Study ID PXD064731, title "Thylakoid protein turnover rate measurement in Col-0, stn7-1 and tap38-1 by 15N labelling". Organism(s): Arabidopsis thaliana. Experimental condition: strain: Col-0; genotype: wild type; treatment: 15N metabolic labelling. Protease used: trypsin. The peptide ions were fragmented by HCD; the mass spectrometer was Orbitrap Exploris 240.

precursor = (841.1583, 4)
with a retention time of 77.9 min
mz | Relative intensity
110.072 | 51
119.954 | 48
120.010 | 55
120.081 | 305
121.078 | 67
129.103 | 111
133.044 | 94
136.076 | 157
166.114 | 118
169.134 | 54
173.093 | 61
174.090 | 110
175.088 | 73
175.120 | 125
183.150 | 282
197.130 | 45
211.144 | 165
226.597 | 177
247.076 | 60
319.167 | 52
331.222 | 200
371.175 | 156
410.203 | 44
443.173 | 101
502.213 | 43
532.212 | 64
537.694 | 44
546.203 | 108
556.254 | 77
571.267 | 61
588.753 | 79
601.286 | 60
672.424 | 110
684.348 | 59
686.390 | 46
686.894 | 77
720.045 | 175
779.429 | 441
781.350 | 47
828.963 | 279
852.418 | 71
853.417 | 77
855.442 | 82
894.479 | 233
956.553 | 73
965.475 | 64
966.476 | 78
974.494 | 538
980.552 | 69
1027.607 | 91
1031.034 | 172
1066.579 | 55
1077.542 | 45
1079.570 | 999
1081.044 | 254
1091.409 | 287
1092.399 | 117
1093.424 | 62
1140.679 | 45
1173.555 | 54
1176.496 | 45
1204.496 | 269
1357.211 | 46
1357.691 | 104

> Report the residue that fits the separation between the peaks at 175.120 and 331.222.
A residue mass of 156.101, that of arginine (R), matches the observed gap of 156.102.

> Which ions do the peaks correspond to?
Imm-F (120.08); Imm-C(cam) (133.04); y2 2+ (166.11); y1 (175.12); int(IP-CO) (183.15); int(IP) (211.14); b2 (247.08); y2 (331.22); int(PLC(cam)) (371.18); int(PC(cam)GGA) (443.17); b10-NH3 2+ (537.69); b10 2+ (546.20); int(PC(cam)GGAI) (556.25); int(PLC(cam)MV) (601.29); y5 (672.42); y11 2+ (686.39); y18 3+ (720.05); y13 2+ (779.43); y14 2+ (828.96); y15 2+ (894.48); y16-H2O 2+ (965.48); y16 2+ (974.49); y8-NH3 (980.55); y17 2+ (1031.03); y28 3+ (1077.54); y18 2+ (1079.57); b10 (1091.41); a11 (1176.50); b11 (1204.50); y24 2+ (1357.21)

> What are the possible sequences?
  MDNC(cam)KPC(cam)GGAIPLC(cam)MVGEFNLPLDIIDRR, 0.99

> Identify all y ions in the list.
y1, y2, y5, y11, y13, y14, y15, y16, y17, y18, y24 and y28.

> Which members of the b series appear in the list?
b2, b10 and b11.

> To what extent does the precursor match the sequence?
Error +3.9 ppm vs. calculated m/z 841.1550.

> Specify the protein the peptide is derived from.
Geranylgeranyl diphosphate reductase, chloroplastic (CHLP, Q9CA67), residues 88 to 116.